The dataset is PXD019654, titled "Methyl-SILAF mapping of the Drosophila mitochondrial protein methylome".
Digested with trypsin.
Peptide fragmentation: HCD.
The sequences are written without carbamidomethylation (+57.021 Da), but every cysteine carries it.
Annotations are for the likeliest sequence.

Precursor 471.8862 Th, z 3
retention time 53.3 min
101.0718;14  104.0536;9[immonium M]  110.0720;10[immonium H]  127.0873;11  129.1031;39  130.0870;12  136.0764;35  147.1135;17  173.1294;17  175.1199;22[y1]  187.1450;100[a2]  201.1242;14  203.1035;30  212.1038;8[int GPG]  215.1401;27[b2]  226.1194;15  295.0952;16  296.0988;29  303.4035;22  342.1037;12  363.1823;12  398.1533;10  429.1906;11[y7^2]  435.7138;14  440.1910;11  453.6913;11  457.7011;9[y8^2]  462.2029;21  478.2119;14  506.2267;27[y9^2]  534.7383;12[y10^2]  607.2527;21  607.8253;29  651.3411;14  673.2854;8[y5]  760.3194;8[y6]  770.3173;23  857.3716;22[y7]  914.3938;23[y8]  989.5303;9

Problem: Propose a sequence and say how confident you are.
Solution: TLMGPGPSNCSHR - secure, 99%